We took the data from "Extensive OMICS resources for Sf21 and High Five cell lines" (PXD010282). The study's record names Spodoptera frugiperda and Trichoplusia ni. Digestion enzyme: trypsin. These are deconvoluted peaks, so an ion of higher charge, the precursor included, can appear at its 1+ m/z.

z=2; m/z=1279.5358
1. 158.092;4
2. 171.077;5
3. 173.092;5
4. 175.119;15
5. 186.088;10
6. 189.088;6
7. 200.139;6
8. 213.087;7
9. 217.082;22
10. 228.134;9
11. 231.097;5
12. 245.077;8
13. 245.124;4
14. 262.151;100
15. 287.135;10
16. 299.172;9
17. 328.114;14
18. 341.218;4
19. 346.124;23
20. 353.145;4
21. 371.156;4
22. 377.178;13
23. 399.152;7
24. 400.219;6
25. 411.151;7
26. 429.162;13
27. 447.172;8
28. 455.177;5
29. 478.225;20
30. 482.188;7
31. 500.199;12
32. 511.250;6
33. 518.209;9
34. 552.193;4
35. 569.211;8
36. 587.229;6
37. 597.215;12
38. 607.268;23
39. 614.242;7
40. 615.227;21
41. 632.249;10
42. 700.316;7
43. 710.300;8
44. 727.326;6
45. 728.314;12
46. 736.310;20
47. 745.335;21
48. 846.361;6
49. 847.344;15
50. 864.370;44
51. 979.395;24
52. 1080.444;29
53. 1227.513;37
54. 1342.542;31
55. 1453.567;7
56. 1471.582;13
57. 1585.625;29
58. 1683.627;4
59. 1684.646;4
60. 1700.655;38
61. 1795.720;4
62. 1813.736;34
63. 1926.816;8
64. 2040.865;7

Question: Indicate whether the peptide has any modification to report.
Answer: No, none to report.

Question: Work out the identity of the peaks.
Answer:
- 175.119: y1 +R
- 262.151: y2 +S
- 377.178: y3 +D
- 478.225: y4 +T
- 607.268: y5 +E
- 736.310: y6 +E
- 864.370: y7 +Q
- 979.395: y8 +D
- 1080.444: y9 +T
- 1227.513: y10 +F
- 1342.542: y11 +D
- 1471.582: y12 +E
- 1585.625: y13 +N
- 1700.655: y14 +D
- 1813.736: y15 +L
- 1926.816: y16 +L
- 2040.865: y17 +N
- 217.082: b2 +TD
- 346.124: b3 +E
- 447.172: b4 +T
- 518.209: b5 +A
- 632.249: b6 +N
- 745.335: b7 +L
- 158.092: y1-NH3
- 245.124: y2-NH3
- 846.361: y7-H2O
- 847.344: y7-NH3
- 1453.567: y12-H2O
- 1683.627: y14-NH3
- 1795.720: y15-H2O
- 328.114: b3-H2O
- 429.162: b4-H2O
- 500.199: b5-H2O
- 614.242: b6-H2O
- 615.227: b6-NH3
- 727.326: b7-H2O
- 728.314: b7-NH3
- 189.088: a2
- 173.092: internal TA
- 186.088: internal AN
- 200.139: internal NL-CO
- 213.087: internal ET-H2O
- 228.134: internal NL
- 231.097: internal ET
- 245.077: internal DE
- 287.135: internal TAN
- 299.172: internal ANL
- 341.218: internal NLL
- 400.219: internal TANL

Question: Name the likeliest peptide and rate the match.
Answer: TDETANLLDNEDFTDQEETDSR
Reliability: 99%

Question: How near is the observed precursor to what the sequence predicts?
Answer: Since the calculated m/z is 1279.5361, the error works out to -0.2 ppm.

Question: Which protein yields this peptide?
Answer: Trifunctional enzyme subunit alpha, mitochondrial (SFRICE_012234, A0A2H1WAM2, Spodoptera frugiperda), residues 410 to 431; number of other genes with the same peptide: 1.